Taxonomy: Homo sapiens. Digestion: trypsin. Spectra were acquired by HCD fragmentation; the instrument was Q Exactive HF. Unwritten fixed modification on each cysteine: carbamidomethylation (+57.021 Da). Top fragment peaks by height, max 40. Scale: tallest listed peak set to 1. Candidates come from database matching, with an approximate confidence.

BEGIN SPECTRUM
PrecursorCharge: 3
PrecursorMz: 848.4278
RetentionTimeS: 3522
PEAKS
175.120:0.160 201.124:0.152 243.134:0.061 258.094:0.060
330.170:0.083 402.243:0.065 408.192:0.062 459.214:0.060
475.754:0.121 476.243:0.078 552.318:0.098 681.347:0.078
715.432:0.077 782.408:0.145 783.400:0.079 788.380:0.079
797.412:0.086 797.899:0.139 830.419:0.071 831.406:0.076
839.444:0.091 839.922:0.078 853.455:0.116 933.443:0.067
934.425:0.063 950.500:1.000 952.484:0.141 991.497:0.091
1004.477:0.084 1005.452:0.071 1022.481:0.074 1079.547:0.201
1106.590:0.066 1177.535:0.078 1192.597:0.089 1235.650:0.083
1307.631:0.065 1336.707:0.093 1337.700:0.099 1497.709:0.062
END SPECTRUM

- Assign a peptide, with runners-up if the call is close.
  TVSGNTVEYALTDLEPATEYTLR - secure

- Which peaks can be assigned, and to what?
  175.120 [y1] | 201.124 [b2] | 243.134 [int. LE] | 330.170 [int. TVE] | 459.214 [b5] | 475.754 [y8++] | 552.318 [y4] | 681.347 [y5] | 782.408 [y6] | 788.380 [b8] | 853.455 [y7] | 933.443 [b9-H2O] | 934.425 [b9-NH3] | 950.500 [y8] | 1004.477 [b10-H2O] | 1005.452 [b10-NH3] | 1022.481 [b10] | 1079.547 [y9] | 1307.631 [y11]

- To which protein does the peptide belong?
  Tenascin (TNC, P24821), residues 1844 to 1866.